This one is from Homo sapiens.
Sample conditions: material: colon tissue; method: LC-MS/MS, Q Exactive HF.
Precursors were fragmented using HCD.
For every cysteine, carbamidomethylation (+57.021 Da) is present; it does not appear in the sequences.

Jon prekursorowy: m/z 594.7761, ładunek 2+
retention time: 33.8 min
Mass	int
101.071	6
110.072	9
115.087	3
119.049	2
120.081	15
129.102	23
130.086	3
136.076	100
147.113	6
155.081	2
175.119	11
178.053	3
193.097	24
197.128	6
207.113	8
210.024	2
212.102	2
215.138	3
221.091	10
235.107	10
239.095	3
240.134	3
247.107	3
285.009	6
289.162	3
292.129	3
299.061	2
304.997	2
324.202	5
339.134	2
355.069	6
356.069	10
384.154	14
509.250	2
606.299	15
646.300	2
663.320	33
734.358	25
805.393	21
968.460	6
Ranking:
#1 GYYAAGPGYGGR (near certain)
Formula: C54H73N15O16 | Monoisotopic mass: 1187.5360 Da | Mass error: +1.4 ppm | Bond coverage: 8 of 11 | Protein: Lipoma-preferred partner (LPP, Q93052) | Species: Homo sapiens | Observed mass: 1187.538 Da
Peak assignments:
- 136.08: immonium Y
- 155.08: GP internal
- 175.12: y1
- 193.10: a2
- 207.11: YA-CO internal
- 212.10: GPG internal
- 221.09: b2
- 235.11: YA internal
- 289.16: y3
- 384.15: b3
- 509.25: y5
- 606.30: y6
- 646.30: y7-NH3
- 663.32: y7
- 734.36: y8
- 805.39: y9
- 968.46: y10